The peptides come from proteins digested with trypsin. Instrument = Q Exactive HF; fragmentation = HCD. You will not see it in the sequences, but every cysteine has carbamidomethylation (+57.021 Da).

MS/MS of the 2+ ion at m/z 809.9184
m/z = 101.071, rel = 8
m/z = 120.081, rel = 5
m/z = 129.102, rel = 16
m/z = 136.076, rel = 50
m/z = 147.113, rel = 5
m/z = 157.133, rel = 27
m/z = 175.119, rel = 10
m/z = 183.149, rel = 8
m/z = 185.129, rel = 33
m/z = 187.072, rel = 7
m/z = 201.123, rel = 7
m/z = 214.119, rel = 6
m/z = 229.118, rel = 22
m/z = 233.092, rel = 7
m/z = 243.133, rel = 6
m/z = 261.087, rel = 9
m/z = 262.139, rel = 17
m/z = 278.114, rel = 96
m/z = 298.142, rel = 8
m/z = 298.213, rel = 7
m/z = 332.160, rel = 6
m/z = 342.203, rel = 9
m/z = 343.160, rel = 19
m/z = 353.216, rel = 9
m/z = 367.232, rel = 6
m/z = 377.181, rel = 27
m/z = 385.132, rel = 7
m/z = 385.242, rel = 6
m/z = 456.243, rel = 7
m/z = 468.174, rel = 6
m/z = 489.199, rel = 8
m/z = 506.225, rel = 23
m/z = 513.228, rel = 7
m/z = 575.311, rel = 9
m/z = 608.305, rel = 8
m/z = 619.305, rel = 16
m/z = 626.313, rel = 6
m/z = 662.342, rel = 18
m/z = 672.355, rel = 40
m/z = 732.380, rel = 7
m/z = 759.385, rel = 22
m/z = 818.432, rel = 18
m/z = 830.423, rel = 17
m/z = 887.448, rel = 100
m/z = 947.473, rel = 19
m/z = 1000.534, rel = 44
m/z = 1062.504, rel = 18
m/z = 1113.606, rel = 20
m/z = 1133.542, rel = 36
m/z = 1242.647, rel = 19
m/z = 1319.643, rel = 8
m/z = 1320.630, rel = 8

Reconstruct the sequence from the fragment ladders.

A neutral mass of 1617.822 Da follows from the precursor at m/z 809.9184 with charge 2+.

y ions, from the C-terminus, starting at water plus a proton (19.018):
y1 147.113: +128.095 = K
y2 262.139: +115.026 = D
y(n) 575.311: +313.172 = a gap, left open
y(n) 672.355: +97.044 = P
y(n) 759.385: +87.030 = S
y(n) 830.423: +71.038 = A
y(n) 887.448: +57.025 = G
y(n) 1000.534: +113.086 = L/I
y(n) 1113.606: +113.072 = L/I
y(n) 1242.647: +129.041 = E
From the last y ion to the intact peptide (MH+): 376.18 = a gap, left open

The b ladder begins at 1.007 (a proton) and is read from the N-terminus:
b2 278.114: +277.107 = perhaps N + Y (order unknown)
b3 377.181: +99.067 = V
b4 506.225: +129.044 = E
b5 619.305: +113.080 = L/I
b6 732.380: +113.075 = L/I
b(n) 947.473: +215.093 = perhaps N + T, or Q + S (order unknown)

Combined: {277.107}VELLGASP{313.172}DK. These steps give only the mass of each gap. Read L as L or I.

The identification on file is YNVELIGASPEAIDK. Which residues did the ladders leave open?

YN accounts for the 277.107 gap (calc. 277.106).
EAI accounts for the 313.172 gap (calc. 313.164).
The whole peptide comes to 1617.825 Da, against 1617.822 measured.

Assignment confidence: high
Ions assigned: y1-H2O (129.102), imm(Y) (136.076), y1 (147.113), internal-AI-CO (157.133), internal-AI (185.129), internal-VE-CO (201.123), internal-NV (214.119), internal-VE (229.118), internal-EL (243.133), b2-NH3 (261.087), y2 (262.139), b2 (278.114), internal-PEA (298.142), internal-VEL (342.203), internal-NVE (343.160), b3 (377.181), internal-NVEL (456.243), b4-NH3 (489.199), b4 (506.225), y5 (575.311), b5 (619.305), y6 (672.355), b6 (732.380), y7 (759.385), y8 (830.423), y9 (887.448), b9 (947.473), y10 (1000.534), y11 (1113.606), y12 (1242.647)